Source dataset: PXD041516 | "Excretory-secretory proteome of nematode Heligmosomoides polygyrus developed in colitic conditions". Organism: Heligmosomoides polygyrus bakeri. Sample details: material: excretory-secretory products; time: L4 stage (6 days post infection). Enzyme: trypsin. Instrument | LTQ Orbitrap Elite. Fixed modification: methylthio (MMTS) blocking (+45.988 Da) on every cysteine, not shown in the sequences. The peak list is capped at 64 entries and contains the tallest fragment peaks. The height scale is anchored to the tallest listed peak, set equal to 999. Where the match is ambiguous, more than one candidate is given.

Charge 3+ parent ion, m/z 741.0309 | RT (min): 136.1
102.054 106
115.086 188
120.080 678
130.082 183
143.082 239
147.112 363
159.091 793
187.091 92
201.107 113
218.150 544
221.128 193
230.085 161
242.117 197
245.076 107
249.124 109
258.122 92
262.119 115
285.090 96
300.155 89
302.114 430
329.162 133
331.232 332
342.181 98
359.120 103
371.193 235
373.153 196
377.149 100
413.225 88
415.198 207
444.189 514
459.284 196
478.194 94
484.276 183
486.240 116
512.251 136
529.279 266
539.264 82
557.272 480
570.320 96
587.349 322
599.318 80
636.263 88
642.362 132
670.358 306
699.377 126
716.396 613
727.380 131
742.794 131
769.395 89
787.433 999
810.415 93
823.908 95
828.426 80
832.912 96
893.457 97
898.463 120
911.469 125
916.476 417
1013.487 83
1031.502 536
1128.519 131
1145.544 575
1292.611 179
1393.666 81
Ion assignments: 147.112 [y1+ +K], 218.150 [y2+ +A], 331.232 [y3+ +L], 587.349 [y5+ +QQ], 716.396 [y6+ +Q(+0.98)], 787.433 [y7+ +A], 916.476 [y8+ +E], 1031.502 [y9+ +D], 1145.544 [y10+ +N], 1292.611 [y11+ +F], 1393.666 [y12+ +T], 832.912 [y15++ +LGT], 143.082 [b2+ +AA], 329.162 [b3+ +W], 444.189 [b4+ +D], 557.272 [b5+ +L], 670.358 [b6+ +L], 727.380 [b7+ +G], 828.426 [b8+ +T], 570.320 [y5-NH3+], 699.377 [y6-NH3+], 898.463 [y8-H2O+], 1013.487 [y9-H2O+], 1128.519 [y10-NH3+], 823.908 [y15-H2O++], 539.264 [b5-H2O+], 810.415 [b8-H2O+], 911.469 [b9-H2O+], 115.086 [a2+], 529.279 [a5+], 642.362 [a6+], 221.128 [internal TF-CO], 245.076 [internal DE], 249.124 [internal TF], 258.122 [internal AW], 262.119 [internal FN], 302.114 [internal WD], 359.120 [internal NDE], 373.153 [internal AWD], 377.149 [internal FND], 415.198 [internal WDL], 478.194 [internal TFND], 102.054 [imm. E], 120.080 [imm. F], 159.091 [imm. W]
Matches:
1. AAWDLLGTTFNDEAQ(+0.98)QQLAK	fairly confident, 85%
2. AAWDLLGTTFNDEAQQ(+0.98)QLAK	doubtful, 10%
3. AAWDLLGTTFNDEAQQQ(+0.98)LAK	doubtful, 5%
Modifications: deamidation on Q15; Molecular formula: C98H149N25O34; Mass error: +0.4 ppm; Bond coverage: 17 of 19; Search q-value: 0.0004; From protein: GLOBIN domain-containing protein (HPBE_LOCUS21819, A0A183GH14); Protein's organism: Heligmosomoides polygyrus; Neutral mass: 2220.071 Da